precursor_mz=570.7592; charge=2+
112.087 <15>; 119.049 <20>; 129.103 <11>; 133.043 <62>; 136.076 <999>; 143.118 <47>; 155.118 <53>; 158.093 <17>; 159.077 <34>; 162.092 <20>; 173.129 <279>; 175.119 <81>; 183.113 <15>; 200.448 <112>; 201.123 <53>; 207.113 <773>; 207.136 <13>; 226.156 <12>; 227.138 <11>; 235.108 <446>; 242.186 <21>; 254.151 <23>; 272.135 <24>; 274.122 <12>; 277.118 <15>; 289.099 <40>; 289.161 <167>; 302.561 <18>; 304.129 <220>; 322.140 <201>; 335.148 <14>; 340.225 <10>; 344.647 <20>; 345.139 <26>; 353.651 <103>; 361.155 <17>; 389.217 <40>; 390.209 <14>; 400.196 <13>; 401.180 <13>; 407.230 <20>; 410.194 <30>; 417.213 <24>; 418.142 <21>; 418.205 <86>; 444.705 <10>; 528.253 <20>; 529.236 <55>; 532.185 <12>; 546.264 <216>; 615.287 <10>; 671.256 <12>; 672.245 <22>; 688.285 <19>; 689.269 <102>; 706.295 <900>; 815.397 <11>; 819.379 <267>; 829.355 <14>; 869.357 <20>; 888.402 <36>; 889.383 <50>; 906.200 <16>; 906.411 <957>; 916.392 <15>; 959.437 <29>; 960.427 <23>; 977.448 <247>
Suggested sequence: YASIC[+57.0215]QENR
How sure: almost certain
Mass error: +0.8 ppm
Explained intensity: 92%
Bonds covered: 8 of 8
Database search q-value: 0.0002
Source protein: Fructose-bisphosphate aldolase (GEV33_013695, A0A8J6LDK0)
Protein positions: 497-505
Organism: Tenebrio molitor
Neutral mass: 1139.504 Da
Order not shown by the fragments: none
Fragment ions:
m/z 136.076: Y immonium
m/z 906.411: y7
m/z 706.295: y5
m/z 207.113: a2
m/z 235.108: b2
m/z 173.129: internal SI-CO
m/z 819.379: y6
m/z 977.448: y8
m/z 304.129: b3-H2O
m/z 546.264: y4
m/z 322.140: b3
m/z 289.161: y2
m/z 353.651: y5 2+
m/z 689.269: y5-NH3
m/z 418.205: y3
m/z 175.119: y1
m/z 133.043: C(cam) immonium
m/z 529.236: y4-NH3
m/z 201.123: internal SI
m/z 889.383: y7-NH3
m/z 289.099: internal C[+57.0215]Q
m/z 888.402: y7-H2O
m/z 159.077: internal AS
m/z 410.194: y6 2+
m/z 959.437: y8-H2O
m/z 345.139: y5-NH3 2+
m/z 417.213: b4-H2O
m/z 272.135: y2-NH3
m/z 960.427: y8-NH3
m/z 418.142: internal C[+57.0215]QE
m/z 528.253: y4-H2O
m/z 344.647: y5-H2O 2+
m/z 688.285: y5-H2O
m/z 158.093: y1-NH3
m/z 361.155: internal SIC[+57.0215]
m/z 183.113: internal SI-H2O
m/z 112.087: R-NH3 immonium
m/z 400.196: y3-H2O
m/z 401.180: y3-NH3
m/z 274.122: internal IC[+57.0215]
m/z 532.185: internal C[+57.0215]QEN
m/z 444.705: y7-H2O 2+

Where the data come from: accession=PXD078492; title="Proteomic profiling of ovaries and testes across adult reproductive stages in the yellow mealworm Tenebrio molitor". The sample originates from Tenebrio molitor. The study profiles the proteomes of adult yellow mealworm gonads to follow reproductive ageing. Ovaries and testes were taken from one eclosion cohort at 1, 20 and 50 days after eclosion: newly emerged adults, peak oviposition and post-peak. Gonad proteins digested to peptides; EASY-nLC 1200 with C18 trap and 15 cm analytical column, 120-min gradient, Q Exactive HF, data-dependent acquisition. Sample conditions: material: ovary; time: 1 days post-eclosion. Proteins were digested with trypsin. Instrument: Q Exactive HF (fragmentation by HCD).